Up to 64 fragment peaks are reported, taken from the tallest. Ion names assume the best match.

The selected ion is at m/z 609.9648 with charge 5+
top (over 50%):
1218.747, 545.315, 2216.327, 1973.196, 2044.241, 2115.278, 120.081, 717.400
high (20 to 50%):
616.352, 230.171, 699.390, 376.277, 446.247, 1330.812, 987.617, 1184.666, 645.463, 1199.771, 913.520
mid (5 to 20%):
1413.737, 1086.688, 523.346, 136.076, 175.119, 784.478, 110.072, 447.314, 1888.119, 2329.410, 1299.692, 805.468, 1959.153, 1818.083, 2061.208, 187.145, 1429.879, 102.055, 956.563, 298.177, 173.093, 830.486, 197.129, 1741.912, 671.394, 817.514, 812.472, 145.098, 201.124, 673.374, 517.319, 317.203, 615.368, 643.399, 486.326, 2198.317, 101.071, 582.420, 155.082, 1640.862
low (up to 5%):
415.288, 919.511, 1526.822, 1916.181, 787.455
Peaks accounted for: 175.12 (y1); 645.46 (y3); 817.51 (y5); 987.62 (y7); 1086.69 (y8); 1199.77 (y9); 1330.81 (y10); 1429.88 (y11); 1916.18 (y13); 1973.20 (y14); 2044.24 (y15); 2115.28 (y16); 2216.33 (y17); 2329.41 (y18); 317.20 (b1); 446.25 (b2); 545.32 (b3); 616.35 (b4); 717.40 (b5); 830.49 (b6); 2198.32 (y17-H2O); 699.39 (b5-H2O); 812.47 (b6-H2O); 913.52 (b7-H2O); 517.32 (a3); 145.10 (internal-AT-CO); 155.08 (internal-AT-H2O); 173.09 (internal-AT); 415.29 (internal-GK[+229.1629]); 486.33 (internal-AGK[+229.1629]); 615.37 (internal-AGK[+229.1629]E); 643.40 (internal-GK[+229.1629]EV); 102.06 (imm. E); 230.17 (cleaved tag)
Candidate sequences:
#1 [+229.1629]-SEVATLTAAGK[+229.1629]EVMLVGIGDK[+229.1629]IR [0.99]
Mods: a TMT 6/10/11-plex tag on the N-terminus, a TMT 6/10/11-plex tag on K11 and a TMT 6/10/11-plex tag on K21; Molecular formula: C126[13C]12H240N31[15N]3O39S; Calculated monoisotopic mass: 3044.7876 Da; Intensity explained: 65%; Protein match: ATP synthase F(1) complex subunit gamma, mitochondrial (ATP5F1C, P36542); Protein positions: 116-138; Protein's organism: Homo sapiens; Order not shown by the fragments: K11-E12, G17-I18, G19-D20, K21-I22

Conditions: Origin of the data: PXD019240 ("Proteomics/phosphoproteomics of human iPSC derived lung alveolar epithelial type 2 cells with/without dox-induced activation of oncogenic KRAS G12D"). Material from Homo sapiens was analysed. Recorded for this sample: strain: iPSC line with NKX2-1 GFP and SFTPC tdTomato reporters; material: iPSC-derived alveolar epithelial type 2 cells; genotype: doxycycline-inducible KRAS G12D in AAVS1; extract: whole proteome; tmt mix: doxycycline vs vehicle. Proteolysis was carried out with trypsin. Data acquired on Q Exactive HF-X. Peaks come from MaxQuant's processed lists, in which most multiply charged fragments are given as 1+.